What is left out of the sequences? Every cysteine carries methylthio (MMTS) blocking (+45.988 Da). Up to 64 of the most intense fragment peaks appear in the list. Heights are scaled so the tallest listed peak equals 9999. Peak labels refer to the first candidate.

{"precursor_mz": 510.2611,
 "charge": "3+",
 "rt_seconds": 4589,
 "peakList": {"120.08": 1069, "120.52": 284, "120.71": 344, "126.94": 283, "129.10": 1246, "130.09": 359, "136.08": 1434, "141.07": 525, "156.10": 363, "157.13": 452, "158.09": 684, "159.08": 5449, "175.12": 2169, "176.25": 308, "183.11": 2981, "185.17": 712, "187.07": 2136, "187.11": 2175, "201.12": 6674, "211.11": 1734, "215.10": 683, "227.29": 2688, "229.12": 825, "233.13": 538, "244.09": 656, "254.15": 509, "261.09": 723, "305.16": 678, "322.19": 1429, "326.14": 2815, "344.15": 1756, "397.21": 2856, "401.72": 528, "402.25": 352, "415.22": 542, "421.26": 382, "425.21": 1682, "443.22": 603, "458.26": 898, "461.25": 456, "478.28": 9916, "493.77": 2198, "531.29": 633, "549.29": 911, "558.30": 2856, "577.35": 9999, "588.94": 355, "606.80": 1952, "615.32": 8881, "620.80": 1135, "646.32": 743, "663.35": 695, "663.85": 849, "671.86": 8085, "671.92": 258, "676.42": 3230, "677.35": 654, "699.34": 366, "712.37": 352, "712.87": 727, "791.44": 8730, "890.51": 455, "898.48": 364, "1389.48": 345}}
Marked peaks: 615.32 y10++, 671.86 y11++, 159.08 a2, 558.30 y9++, 493.77 y8++, 175.12 y1, 187.07 b2, 606.80 y10-NH3++, 549.29 y9-H2O++, 458.26 y7++, 663.85 y11-NH3++ isotope, 646.32 y5, 663.35 y11-NH3++, 158.09 y1-NH3, 531.29 y4, 401.72 y6++, 898.48 y7-NH3, 402.25 y3
Proposed peptide: DALNEALRDELNR [confident]
Intensity explained: 34%; Cleavages seen: 10 of 12; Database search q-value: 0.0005; Precursor neutral mass: 1527.761 Da

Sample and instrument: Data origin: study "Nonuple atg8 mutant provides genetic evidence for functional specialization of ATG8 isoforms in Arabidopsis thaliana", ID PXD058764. The sample is from Arabidopsis thaliana. Experimental condition: strain: Col-0; material: seedlings, 7-day-old; extract: streptavidin pull-down of biotinylated proteins, on-bead trypsin digest. For digestion, trypsin was used. Data were collected with HCD fragmentation on Orbitrap Exploris 480.